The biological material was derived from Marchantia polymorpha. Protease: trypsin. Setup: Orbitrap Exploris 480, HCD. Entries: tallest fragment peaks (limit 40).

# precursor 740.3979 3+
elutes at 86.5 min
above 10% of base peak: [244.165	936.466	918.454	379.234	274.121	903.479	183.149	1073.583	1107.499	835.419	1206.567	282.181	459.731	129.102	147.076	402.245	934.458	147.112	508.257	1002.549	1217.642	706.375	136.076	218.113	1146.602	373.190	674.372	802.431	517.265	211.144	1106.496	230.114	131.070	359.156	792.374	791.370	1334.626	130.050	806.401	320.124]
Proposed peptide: PPAIPTEETPIAVTQETSIPK [0.99]
Modified residues: none; Bonds covered: 11 of 20; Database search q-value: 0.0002; From protein: Uncharacterized protein (AXG93_2381s1380, A0A176VQ56); Position in protein: 1185-1205; Observed mass: 2218.172 Da; Specificity: one end was not made by the enzyme
Fragment matches: 129.102 [y1-H2O]; 147.112 [y1]; 183.149 [internal-IP-CO]; 211.144 [internal-IP]; 230.114 [internal-TQ]; 244.165 [y2]; 282.181 [internal-PAI]; 359.156 [internal-TQE]; 379.234 [b4]; 674.372 [y6]; 706.375 [b7]; 802.431 [y7]; 835.419 [b8]; 903.479 [y8]; 918.454 [b9-H2O]; 936.466 [b9]; 1002.549 [y9]; 1073.583 [y10]; 1146.602 [b11]; 1217.642 [b12]